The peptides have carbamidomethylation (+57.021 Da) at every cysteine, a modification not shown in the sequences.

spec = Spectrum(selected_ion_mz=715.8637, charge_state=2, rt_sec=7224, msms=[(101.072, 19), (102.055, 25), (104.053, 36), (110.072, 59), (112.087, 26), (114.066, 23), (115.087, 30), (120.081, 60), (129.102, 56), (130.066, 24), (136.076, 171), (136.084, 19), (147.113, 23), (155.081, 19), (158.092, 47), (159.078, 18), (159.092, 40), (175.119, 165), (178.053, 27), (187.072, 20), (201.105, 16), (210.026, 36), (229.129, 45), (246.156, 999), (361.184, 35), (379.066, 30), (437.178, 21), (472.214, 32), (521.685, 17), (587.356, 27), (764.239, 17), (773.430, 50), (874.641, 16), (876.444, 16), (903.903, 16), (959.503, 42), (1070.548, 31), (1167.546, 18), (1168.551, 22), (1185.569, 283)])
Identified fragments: 175.119 -> y1 | 246.156 -> y2 | 361.184 -> y3 | 587.356 -> y5 | 773.430 -> y6 | 959.503 -> y7 | 187.072 -> b2 | 472.214 -> b4 | 1070.548 -> b8 | 1185.569 -> b9 | 158.092 -> y1-NH3 | 229.129 -> y2-NH3 | 1168.551 -> b9-NH3 | 102.055 -> a1 | 159.078 -> a2 | 112.087 -> imm. R-NH3 | 159.092 -> imm. W
Top candidate: EGERWWLLDAR, high
Intensity explained: 71% | Bond coverage: 7 of 10 | Source protein: 50s ribosomal protein L13-like protein (LtaPh_3436000, A0A640KTI1) | Position in protein: 40-50 | Observed mass: 1429.713 Da | Residues the ladder does not order: E1-G2, E3-R4

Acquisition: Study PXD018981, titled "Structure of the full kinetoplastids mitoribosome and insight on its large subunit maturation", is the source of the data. The study's record names Leishmania tarentolae and Trypanosoma cruzi cruzi. Cleavage enzyme: trypsin. Data were collected with HCD fragmentation on Q Exactive.